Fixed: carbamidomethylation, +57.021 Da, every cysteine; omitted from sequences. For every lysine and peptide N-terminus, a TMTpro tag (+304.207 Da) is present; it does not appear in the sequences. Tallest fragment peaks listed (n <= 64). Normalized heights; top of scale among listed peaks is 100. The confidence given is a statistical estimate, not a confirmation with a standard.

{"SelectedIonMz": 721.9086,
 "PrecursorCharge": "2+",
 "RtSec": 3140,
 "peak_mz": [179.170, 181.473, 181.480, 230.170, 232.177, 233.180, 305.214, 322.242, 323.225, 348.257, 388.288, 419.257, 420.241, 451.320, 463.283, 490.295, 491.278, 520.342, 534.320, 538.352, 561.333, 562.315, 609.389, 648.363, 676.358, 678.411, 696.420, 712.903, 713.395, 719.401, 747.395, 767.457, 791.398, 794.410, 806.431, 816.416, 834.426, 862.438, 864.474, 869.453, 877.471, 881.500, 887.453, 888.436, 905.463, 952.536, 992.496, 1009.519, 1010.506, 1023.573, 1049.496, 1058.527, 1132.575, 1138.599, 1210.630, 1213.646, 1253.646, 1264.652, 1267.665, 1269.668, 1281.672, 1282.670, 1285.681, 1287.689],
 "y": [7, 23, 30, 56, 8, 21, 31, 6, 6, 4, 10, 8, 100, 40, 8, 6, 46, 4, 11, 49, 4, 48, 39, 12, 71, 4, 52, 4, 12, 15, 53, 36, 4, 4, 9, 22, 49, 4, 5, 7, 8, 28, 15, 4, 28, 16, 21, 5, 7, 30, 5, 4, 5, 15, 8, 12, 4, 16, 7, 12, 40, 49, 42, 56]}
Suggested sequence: N(deam)AANASASK, probability 99%
Calculated monoisotopic mass: 1441.8022 Da | Cleavages seen: 8 of 8 | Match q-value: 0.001 | Measured neutral mass: 1441.803 Da
Ions assigned:
whole tag 305.214
b1 420.241
y1 451.320
a2 463.283
b2 491.278
y2-H2O 520.342
a3 534.320
y2 538.352
b3 562.315
y3 609.389
a4 648.363
b4 676.358
y4-H2O 678.411
y4 696.420
parent-H2O²⁺ 712.903
parent-NH3²⁺ 713.395
a5 719.401
b5 747.395
y5 767.457
a6 806.431
b6-H2O 816.416
b6 834.426
y6-NH3 864.474
a7 877.471
y6 881.500
b7-H2O 887.453
b7-NH3 888.436
b7 905.463
y7 952.536
b8 992.496
y8 1023.573

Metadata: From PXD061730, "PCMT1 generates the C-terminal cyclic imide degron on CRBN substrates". Organisms in this study: Homo sapiens and Mus musculus. Sample conditions: run type: fraction series; material: hippocampus; tmt channels: wild type and Crbn knockout mice (4 each); fraction: 7. For digestion, trypsin was used. Acquisition: HCD on Orbitrap Eclipse.